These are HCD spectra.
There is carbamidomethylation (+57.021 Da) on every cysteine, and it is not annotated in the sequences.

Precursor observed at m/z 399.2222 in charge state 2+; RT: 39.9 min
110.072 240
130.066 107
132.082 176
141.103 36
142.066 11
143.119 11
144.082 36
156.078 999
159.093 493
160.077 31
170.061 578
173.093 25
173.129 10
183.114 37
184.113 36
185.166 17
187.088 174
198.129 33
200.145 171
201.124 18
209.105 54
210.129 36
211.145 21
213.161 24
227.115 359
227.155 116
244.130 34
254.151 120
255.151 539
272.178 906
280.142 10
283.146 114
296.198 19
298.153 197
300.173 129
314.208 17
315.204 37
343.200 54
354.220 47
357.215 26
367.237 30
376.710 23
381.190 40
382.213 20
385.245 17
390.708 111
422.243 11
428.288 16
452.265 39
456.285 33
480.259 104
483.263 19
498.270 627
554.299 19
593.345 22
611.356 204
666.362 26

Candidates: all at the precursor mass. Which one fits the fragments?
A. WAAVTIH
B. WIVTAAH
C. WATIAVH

B
Matching the b and y ions to the spectrum gives 2 for A, 6 for B and 2 for C.

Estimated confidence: confident
Interpreted peaks: 156.078 is y1+, 227.115 is y2+, 298.153 is y3+, 498.270 is y5+, 611.356 is y6+, 300.173 is b2+, 209.105 is y2-H2O+, 280.142 is y3-H2O+, 381.190 is y4-H2O+, 480.259 is y5-H2O+, 593.345 is y6-H2O+, 272.178 is a2+, 390.708 is precursor-NH3++, 173.093 is internal TA, 173.129 is internal VT-CO, 183.114 is internal VT-H2O, 185.166 is internal IV-CO, 201.124 is internal VT, 213.161 is internal IV, 244.130 is internal TAA, 296.198 is internal IVT-H2O, 314.208 is internal IVT, 343.200 is internal VTAA, 385.245 is internal IVTA, 110.072 is imm H, 159.093 is imm W